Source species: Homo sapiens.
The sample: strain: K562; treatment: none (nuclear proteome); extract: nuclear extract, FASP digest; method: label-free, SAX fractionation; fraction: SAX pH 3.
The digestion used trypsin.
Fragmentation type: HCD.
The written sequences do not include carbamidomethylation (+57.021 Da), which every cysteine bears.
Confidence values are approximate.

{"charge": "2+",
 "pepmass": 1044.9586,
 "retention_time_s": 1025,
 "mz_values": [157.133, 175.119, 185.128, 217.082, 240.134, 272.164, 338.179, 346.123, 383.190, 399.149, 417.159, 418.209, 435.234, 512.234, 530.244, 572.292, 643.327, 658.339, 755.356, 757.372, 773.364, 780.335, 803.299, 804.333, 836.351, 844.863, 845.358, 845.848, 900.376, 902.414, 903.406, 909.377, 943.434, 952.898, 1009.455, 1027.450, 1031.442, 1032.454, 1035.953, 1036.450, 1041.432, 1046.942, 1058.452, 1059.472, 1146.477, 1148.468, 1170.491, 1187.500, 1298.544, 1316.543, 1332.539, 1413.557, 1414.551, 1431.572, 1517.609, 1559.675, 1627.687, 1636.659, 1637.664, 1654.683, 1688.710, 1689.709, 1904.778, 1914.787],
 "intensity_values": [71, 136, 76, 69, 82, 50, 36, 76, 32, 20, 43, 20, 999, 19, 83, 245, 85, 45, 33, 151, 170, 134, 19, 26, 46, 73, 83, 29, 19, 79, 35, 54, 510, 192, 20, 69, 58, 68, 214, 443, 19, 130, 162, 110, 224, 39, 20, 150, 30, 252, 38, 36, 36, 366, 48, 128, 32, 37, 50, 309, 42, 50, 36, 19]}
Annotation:
175.119	y1
338.179	y2
435.234	y3
572.292	y4
643.327	y5
757.372	y6
943.434	y8
1058.452	y9
1187.500	y10
1316.543	y11
1431.572	y12
1559.675	y13
780.335	y13(2+)
1688.710	y14
844.863	y14(2+)
909.377	y15(2+)
1904.778	y16
952.898	y16(2+)
1009.455	y17(2+)
185.128	b2
272.164	b3
530.244	b5
658.339	b6
773.364	b7
902.414	b8
1031.442	b9
1146.477	b10
1332.539	b12
1517.609	b14
1654.683	b15
1914.787	b17
418.209	y3-NH3
1041.432	y9-NH3
1170.491	y10-NH3
1298.544	y11-H2O
1413.557	y12-H2O
1414.551	y12-NH3
836.351	y14-NH3(2+)
900.376	y15-H2O(2+)
383.190	b4-H2O
512.234	b5-H2O
755.356	b7-H2O
1636.659	b15-H2O
1637.664	b15-NH3
157.133	a2
1035.953	p-H2O(2+)
1036.450	p-NH3(2+)
217.082	internal SE
346.123	internal SEE
845.358	y14(2+) M+1
1032.454	b9 M+1
1689.709	y14 M+1
Call: ALSEEKDEEDGENAHPYR
Confidence in the match: 0.99
PTMs: none | Intensity explained: 91% | Bonds covered: 16 of 17 | Stretches of unproven order: G11-E12